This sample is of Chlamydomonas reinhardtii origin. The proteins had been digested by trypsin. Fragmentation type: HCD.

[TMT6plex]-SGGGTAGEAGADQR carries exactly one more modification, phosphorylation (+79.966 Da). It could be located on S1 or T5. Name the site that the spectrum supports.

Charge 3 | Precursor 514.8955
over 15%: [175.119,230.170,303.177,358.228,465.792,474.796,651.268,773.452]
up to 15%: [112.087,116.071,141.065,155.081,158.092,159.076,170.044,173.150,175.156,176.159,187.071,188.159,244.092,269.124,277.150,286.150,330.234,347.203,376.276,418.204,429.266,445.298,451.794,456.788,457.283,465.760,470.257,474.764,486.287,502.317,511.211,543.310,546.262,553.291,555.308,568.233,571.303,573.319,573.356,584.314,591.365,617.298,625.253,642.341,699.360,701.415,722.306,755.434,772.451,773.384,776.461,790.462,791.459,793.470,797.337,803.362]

[TMT6plex]-S[Phospho]GGGTAGEAGADQR, with S1 as the site. Localization to S1 is in line with b(3) at 511.211 and b(4) at 568.233; localization to T5 is not.

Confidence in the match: near certain
Fragment ions: 112.087 = imm. R-NH3, 158.092 = y(1)-NH3, 175.119 = y(1), 230.170 = whole tag, 244.092 = internal GAD, 286.150 = y(2)-NH3, 303.177 = y(2), 418.204 = y(3), 470.257 = b(4)-H3PO4, 511.211 = b(3), 546.262 = y(5), 568.233 = b(4), 571.303 = b(5)-H3PO4, 617.298 = y(6), 642.341 = b(6)-H3PO4, 651.268 = b(5)-H2O, 699.360 = b(7)-H3PO4, 722.306 = b(6)-H2O, 797.337 = b(7), 803.362 = y(8)